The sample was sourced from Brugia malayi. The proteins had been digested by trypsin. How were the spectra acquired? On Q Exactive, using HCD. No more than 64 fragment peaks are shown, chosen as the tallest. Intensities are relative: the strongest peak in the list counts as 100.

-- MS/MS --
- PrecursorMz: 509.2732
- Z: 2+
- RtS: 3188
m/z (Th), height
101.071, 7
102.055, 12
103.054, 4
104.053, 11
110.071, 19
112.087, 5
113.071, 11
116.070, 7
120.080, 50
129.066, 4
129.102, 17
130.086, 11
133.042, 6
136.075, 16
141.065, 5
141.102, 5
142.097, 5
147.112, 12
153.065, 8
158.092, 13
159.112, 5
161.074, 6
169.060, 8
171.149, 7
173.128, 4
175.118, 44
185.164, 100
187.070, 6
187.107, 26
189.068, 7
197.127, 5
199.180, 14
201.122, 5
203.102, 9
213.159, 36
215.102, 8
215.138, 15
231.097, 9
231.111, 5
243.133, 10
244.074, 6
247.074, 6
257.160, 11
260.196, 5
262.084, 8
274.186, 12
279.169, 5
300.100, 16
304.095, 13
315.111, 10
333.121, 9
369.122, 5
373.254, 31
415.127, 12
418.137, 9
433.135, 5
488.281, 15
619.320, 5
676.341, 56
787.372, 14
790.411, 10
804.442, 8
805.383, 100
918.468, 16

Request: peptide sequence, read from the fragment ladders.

The precursor sits at m/z 509.2732 with charge 2+, so the neutral mass is 1016.532 Da.

y fragments, read from the C-terminus, starting with one water and one proton (19.018):
y1 175.118: +156.100 = R
y2 274.186: +99.068 = V
y3 373.254: +99.068 = V
y4 488.281: +115.027 = D
y5 619.320: +131.039 = M
y6 676.341: +57.021 = G
y7 805.383: +129.042 = E
y8 918.468: +113.085 = L/I
Beyond the last y ion, up to the whole peptide (MH+): 99.07 = V

This spectrum was matched to VIEGMDVVR, which has a computed mass of 1016.532 Da. Telling L from I takes more than these masses.

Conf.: 0.90
Could also be: VLEGMDVVR, 0.10
Ion assignments (first sequence): 102.055 = immonium E, 104.053 = immonium M, 112.087 = immonium R-17, 158.092 = y1-17, 161.074 = internal GM-28, 169.060 = internal EG-18, 175.118 = y1, 185.164 = a2, 187.070 = internal EG, 187.107 = internal DV-28, 189.068 = internal GM, 213.159 = b2, 215.102 = internal DV, 215.138 = internal IE-28, 243.133 = internal IE, 247.074 = internal MD, 257.160 = y2-17, 274.186 = y2, 304.095 = internal GMD, 373.254 = y3, 433.135 = internal EGMD, 488.281 = y4, 619.320 = y5, 676.341 = y6, 787.372 = y7-18, 805.383 = y7, 918.468 = y8